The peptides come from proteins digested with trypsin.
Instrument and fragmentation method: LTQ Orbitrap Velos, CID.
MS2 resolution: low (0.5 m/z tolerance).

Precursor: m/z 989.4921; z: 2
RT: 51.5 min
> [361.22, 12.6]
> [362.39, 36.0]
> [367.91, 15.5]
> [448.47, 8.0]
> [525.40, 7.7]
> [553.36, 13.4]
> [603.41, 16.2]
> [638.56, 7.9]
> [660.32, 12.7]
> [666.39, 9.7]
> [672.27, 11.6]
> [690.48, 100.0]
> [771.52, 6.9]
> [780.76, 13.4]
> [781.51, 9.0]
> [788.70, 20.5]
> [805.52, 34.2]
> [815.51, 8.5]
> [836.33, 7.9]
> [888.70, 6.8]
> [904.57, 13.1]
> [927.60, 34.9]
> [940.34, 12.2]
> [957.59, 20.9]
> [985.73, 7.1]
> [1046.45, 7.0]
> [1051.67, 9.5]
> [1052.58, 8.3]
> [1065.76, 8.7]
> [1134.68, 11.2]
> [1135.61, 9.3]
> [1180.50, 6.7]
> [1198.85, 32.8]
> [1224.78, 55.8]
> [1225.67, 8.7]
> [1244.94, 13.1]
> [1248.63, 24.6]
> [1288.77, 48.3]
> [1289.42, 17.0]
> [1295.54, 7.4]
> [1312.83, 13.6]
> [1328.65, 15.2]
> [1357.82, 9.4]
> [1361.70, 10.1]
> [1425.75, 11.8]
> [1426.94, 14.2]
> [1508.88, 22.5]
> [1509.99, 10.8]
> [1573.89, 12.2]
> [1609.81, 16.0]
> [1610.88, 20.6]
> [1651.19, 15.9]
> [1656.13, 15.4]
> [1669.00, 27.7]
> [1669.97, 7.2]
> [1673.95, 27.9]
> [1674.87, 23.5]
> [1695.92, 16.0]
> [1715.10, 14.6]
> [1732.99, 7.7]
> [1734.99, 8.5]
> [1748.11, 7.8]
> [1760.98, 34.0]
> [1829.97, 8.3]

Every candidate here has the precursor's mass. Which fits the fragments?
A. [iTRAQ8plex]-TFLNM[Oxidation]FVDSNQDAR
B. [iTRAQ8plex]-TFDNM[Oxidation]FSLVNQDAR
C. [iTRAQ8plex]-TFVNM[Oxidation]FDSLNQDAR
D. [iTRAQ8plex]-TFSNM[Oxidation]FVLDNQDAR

Option: A; peptide: [iTRAQ8plex]-TFLNM[Oxidation]FVDSNQDAR.

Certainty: 90%
Marked peaks: {"y3": 361.22, "a2": 525.40, "b2": 553.36, "y5": 603.41, "a3": 638.56, "b3": 666.39, "y6": 690.48, "b4": 780.76, "y7": 805.52, "y8": 904.57, "b5": 927.60, "y9": 1051.67, "y10-H2O": 1180.50, "y10": 1198.85, "b8": 1288.77, "y11-NH3": 1295.54, "b9-H2O": 1357.82, "y12": 1425.75, "b12": 1732.99}